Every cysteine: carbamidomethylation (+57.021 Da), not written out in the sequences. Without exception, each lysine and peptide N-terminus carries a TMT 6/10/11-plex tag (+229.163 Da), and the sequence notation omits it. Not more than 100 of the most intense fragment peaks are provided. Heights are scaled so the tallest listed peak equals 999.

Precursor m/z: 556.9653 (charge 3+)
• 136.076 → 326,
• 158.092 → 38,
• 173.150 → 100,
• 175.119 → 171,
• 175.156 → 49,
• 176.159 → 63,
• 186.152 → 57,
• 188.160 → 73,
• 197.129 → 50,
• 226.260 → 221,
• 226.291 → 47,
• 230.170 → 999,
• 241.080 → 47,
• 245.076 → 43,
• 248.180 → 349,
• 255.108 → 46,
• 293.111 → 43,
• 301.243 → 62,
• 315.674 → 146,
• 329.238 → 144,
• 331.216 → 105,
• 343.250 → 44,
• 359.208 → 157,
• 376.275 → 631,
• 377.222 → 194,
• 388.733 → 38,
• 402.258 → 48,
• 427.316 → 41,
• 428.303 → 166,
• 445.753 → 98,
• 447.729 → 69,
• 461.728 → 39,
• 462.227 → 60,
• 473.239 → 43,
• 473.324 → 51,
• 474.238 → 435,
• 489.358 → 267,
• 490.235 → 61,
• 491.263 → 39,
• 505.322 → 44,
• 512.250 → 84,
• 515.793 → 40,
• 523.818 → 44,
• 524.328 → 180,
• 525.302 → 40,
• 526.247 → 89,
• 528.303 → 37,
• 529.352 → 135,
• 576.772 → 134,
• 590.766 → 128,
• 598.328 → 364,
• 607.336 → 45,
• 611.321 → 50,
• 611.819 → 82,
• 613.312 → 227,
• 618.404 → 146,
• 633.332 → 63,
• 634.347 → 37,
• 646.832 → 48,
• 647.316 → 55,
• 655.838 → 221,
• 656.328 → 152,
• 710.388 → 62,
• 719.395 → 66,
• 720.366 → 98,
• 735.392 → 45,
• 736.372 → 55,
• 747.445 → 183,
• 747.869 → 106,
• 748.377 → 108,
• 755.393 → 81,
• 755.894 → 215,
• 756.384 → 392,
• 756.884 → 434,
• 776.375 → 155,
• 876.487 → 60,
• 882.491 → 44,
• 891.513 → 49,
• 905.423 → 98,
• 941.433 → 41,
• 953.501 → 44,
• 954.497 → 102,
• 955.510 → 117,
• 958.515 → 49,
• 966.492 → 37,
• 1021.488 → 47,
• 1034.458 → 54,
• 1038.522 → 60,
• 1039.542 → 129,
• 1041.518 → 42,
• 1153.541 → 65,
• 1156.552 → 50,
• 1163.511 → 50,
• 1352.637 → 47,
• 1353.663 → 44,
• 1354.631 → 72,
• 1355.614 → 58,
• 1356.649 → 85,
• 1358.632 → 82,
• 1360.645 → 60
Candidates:
  EDRYEEEIK 0.99
Modifications: only the fixed ones; Elemental formula: C67[13C]8H119N15[15N]2O25; Precursor mass error: -1.9 ppm; Explained intensity: 44%; Backbone bonds with an ion: 8 of 8; Source protein: Tropomyosin alpha-1 chain (TPM1, P09493); Protein positions: 218-226; Species: Homo sapiens; Order taken from the database: none
Fragment matches:
y1: 376.275
y2: 489.358
y3: 618.404
y4: 747.445
y5: 876.487
y6: 1039.542
y7^2: 598.328
y8^2: 655.838
b1: 359.208
b2: 474.238
b3^2: 315.674
b5^2: 461.728
b6^2: 526.247
b7^2: 590.766
b8^2: 647.316
y8-18^2: 646.832
b3-17: 613.312
b4-17: 776.375
b5-17: 905.423
b6-17: 1034.458
b7-17: 1163.511
a1: 331.216
immonium Y: 136.076
whole tag: 230.170

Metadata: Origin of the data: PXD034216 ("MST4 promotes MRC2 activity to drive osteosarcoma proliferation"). Species: Homo sapiens. The sample: strain: SaOS-2; material: osteosarcoma cells; tmt mix: MST4 overexpression and empty vector control, three replicates each. Digestion was done with trypsin. MS instrument: Orbitrap Fusion | fragmentation: HCD.